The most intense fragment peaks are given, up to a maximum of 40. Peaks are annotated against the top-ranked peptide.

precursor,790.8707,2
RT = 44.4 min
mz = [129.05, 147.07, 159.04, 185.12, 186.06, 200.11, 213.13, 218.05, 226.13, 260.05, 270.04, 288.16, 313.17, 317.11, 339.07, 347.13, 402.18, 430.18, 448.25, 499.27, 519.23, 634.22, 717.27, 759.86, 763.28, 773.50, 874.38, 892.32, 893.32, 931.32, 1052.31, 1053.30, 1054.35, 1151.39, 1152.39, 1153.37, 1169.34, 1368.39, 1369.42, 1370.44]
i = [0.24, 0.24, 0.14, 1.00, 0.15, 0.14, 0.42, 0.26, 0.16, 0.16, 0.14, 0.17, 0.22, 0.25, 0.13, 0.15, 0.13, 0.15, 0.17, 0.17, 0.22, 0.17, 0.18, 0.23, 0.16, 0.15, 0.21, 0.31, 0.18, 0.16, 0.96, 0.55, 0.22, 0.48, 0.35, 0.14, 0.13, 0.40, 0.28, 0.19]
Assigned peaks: 147.07 [y1 +K], 260.05 [y2 +I], 347.13 [y3 +S], 448.25 [y4 +T], 519.23 [y5 +A], 634.22 [y6 +D], 763.28 [y7 +E], 892.32 [y8 +E], 1052.31 [y9 +C(+57.02)], 1151.39 [y10 +V], 1368.39 [y12 +GC(+57.02)], 213.13 [b2 +IV], 270.04 [b3 +G], 430.18 [b4 +C(+57.02)], 129.05 [y1-H2O], 874.38 [y8-H2O], 185.12 [a2], 402.18 [a4], 893.32 [y8+i], 1053.30 [y9+i], 1152.39 [y10+i], 1369.42 [y12+i]
Likeliest peptide: IVGC(+57.02)VC(+57.02)EEDATSIK - very strong
Modified residues: carbamidomethylation on C4 and carbamidomethylation on C6; Calculated monoisotopic mass: 1579.7222 Da; Bond coverage: 12 of 13; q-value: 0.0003; From protein: Uncharacterized protein (A0A913YB59); Neutral mass: 1579.727 Da; Order not fixed by the main ion series: I1-V2

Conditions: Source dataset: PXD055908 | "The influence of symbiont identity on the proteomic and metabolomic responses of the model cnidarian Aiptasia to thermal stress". Organism(s): Exaiptasia diaphana. The digest was prepared with trypsin. Spectra were acquired by HCD fragmentation; the instrument was Orbitrap Fusion Lumos. The fragment scans are low resolution (about ±0.5 m/z).